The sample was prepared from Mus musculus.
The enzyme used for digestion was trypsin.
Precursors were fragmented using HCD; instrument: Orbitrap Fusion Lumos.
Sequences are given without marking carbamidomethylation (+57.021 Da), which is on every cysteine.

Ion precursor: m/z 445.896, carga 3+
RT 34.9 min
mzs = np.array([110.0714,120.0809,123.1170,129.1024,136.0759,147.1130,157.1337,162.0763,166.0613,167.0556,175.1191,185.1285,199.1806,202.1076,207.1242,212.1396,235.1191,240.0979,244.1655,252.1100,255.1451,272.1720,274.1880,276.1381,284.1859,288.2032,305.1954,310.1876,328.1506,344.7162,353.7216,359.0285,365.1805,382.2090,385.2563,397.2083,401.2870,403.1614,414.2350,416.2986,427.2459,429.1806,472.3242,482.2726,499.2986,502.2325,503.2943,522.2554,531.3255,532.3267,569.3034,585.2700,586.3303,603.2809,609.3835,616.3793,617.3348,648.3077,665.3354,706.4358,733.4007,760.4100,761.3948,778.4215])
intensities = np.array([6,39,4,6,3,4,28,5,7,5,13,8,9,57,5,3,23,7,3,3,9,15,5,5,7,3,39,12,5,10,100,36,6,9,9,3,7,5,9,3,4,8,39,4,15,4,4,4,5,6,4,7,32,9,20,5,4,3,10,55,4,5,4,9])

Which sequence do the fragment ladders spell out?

Precursor m/z 445.896, charge 3+, neutral mass 1334.666 Da.

y ions in order from the C-terminus, measured from water plus a proton (19.018):
y1 175.1191: +156.1013 = R
y2 272.1720: +97.0529 = P
y3 385.2563: +113.0843 = L/I
y4 499.2986: +114.0423 = N
y5 586.3303: +87.0317 = S
y6 733.4007: +147.0704 = F
MH+ minus the last y ion: 602.27 = an unassigned stretch

We read the b series from the N-terminus, starting from a proton (1.007):
b2 276.1381: +275.1308 = maybe F + Q, or K + M(+15.99); order not shown
b4 502.2325: +226.0944 = maybe E + P; order not shown
b5 603.2809: +101.0484 = T

Result: <275.1308><226.0944>TFSNLPR, incomplete where a mass is shown. L stands for leucine or isoleucine, which have the same mass.

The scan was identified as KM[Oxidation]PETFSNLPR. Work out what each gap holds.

KM[Oxidation] weighs 275.130, for the gap of 275.1308.
PE weighs 226.095, for the gap of 226.0944.
Whole peptide: calculated 1334.665 Da, measured 1334.666.

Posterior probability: 0.99
Peak annotations:
175.1191,y1
272.1720,y2
385.2563,y3
499.2986,y4
586.3303,y5
733.4007,y6
276.1381,b2
502.2325,b4
603.2809,b5
255.1451,y2-NH3
482.2726,y4-NH3
569.3034,y5-NH3
212.1396,b2-CH4SO
585.2700,b5-H2O
328.1506,internal-PET
120.0809,immonium F